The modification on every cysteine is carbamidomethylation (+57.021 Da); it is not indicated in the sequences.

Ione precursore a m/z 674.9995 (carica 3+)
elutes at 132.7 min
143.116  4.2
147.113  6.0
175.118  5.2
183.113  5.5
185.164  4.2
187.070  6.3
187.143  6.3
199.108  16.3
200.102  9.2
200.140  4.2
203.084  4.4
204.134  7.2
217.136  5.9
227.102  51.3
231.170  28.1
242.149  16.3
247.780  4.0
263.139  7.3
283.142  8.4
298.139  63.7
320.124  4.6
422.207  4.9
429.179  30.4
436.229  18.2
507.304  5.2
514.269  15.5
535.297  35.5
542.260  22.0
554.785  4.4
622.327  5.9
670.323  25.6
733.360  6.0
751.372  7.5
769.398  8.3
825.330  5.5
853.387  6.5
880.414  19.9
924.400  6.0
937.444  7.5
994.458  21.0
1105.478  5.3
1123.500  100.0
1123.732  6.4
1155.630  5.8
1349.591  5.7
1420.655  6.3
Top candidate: AQVHVSEEGGEPEAMLQVL
Match confidence: secure
Other candidates: -
Modified residues: none | Theoretical neutral mass: 2021.9728 Da | Error: +1.9 ppm | Share of listed intensity explained: 77% | Bonds covered: 11 of 18 | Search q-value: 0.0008
What each peak is: 187.070 [int EG], 199.108 [int EP-CO], 200.102 [b2+], 203.084 [int AM], 227.102 [int EP], 231.170 [y2+], 242.149 [int LQ], 298.139 [int PEA], 429.179 [int PEAM], 436.229 [b4+], 507.304 [a5+], 535.297 [b5+], 542.260 [int PEAML], 622.327 [b6+], 670.323 [int PEAMLQ], 733.360 [b7-H2O+], 751.372 [b7+], 880.414 [b8+], 937.444 [b9+], 994.458 [b10+], 1123.500 [b11+], 1349.591 [b13+]

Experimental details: Enzymatic digestion was performed using trypsin. The peptides were measured on Q Exactive Plus.